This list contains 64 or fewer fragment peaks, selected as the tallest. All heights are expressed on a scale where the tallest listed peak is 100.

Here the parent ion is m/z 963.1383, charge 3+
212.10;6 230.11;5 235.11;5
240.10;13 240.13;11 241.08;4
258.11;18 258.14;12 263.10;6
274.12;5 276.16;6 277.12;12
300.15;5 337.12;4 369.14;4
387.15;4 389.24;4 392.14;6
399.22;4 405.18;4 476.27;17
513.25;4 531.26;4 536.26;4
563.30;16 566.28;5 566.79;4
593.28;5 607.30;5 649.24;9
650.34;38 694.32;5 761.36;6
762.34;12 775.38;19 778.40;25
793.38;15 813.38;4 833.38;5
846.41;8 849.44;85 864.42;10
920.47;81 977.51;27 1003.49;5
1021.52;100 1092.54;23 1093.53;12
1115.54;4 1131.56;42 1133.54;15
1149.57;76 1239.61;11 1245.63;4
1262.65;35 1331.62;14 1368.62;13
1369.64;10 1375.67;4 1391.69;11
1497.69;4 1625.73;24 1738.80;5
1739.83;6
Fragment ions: [(212.10, "int QT-H2O"), (230.11, "int QT"), (235.11, "int DF-CO"), (240.10, "int EQ-H2O"), (240.13, "b2-H2O+"), (258.11, "int EQ"), (258.14, "b2+"), (263.10, "int DF"), (274.12, "int LC[Carbamidomethyl]"), (276.16, "y2+"), (277.12, "int FE"), (300.15, "int ALD"), (389.24, "y3+"), (392.14, "int DFE"), (399.22, "int VALD"), (405.18, "int FEQ"), (476.27, "y4+"), (513.25, "b4-H2O+"), (531.26, "b4+"), (563.30, "y5+"), (566.28, "y11-H2O++"), (566.79, "y11-NH3++"), (650.34, "y6+"), (694.32, "b5+"), (761.36, "y7-NH3+"), (775.38, "b6-H2O+"), (778.40, "y7+"), (793.38, "b6+"), (813.38, "b13++"), (846.41, "b7-H2O+"), (849.44, "y8+"), (864.42, "b7+"), (920.47, "y9+"), (977.51, "b8+"), (1003.49, "y10-H2O+"), (1021.52, "y10+"), (1092.54, "b9+"), (1131.56, "y11-H2O+"), (1149.57, "y11+"), (1239.61, "b10+"), (1245.63, "y12-NH3+"), (1262.65, "y12+"), (1391.69, "y13+"), (1625.73, "b13+"), (1738.80, "b14+")]
Top hit: EKLC[Carbamidomethyl]YVALDFEQEIQTAAQSSSLEK
Confidence: very high, 99%
Modified residues: carbamidomethylation on C4; Elemental formula: C125H199N31O45S; Monoisotopic mass: 2886.3957 Da; Precursor mass error: -0.9 ppm; Cleavages seen: 20 of 24; Observed mass: 2886.393 Da

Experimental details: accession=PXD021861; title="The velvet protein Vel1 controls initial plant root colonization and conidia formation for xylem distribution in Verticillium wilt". Species: Verticillium dahliae JR2. Sample conditions: strain: JR2; material: mycelium; medium: potato dextrose medium; time: 72 h growth; extract: GFP-Trap affinity pull-down. Digest: trypsin. The mass spectrometer used for acquisition was Q Exactive HF. Charge deconvolution was applied to those fragments whose charge was readable.